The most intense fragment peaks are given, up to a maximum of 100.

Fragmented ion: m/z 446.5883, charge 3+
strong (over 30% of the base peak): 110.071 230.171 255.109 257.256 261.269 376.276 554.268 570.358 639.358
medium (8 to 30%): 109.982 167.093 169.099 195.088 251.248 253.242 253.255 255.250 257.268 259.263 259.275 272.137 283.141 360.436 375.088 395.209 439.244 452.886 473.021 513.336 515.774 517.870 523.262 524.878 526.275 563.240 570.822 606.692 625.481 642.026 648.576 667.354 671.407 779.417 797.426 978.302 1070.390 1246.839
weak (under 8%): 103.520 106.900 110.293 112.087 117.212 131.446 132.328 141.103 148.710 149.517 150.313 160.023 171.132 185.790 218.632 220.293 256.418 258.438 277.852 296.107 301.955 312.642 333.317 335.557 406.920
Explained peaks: y1 at 376.28 | y2 at 513.34 | y3 at 570.36 | y4 at 671.41 | b2 at 272.14 | b6 at 554.27 | b7 at 667.35 | b2-NH3 at 255.11 | a6 at 526.28 | a7 at 639.36 | int PAGG at 283.14 | Imm-H at 110.07 | Imm-R-NH3 at 112.09 | whole tag at 230.17
Proposed sequence: DRPAGGITGHK(tmt)
Conf.: almost certain
Formula: C54[13C]4H97N18[15N]O17; Error: +1.2 ppm; Precursor neutral mass: 1336.743 Da

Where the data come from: The sample was sourced from Mytilus galloprovincialis. Recorded for this sample: run type: fraction series; material: hemocytes; tmt mix: 5 control and 5 Vibrio splendidus infected pools; fraction: high pH fraction 3. Protein digestion was performed with trypsin. Acquired on LTQ Orbitrap Elite.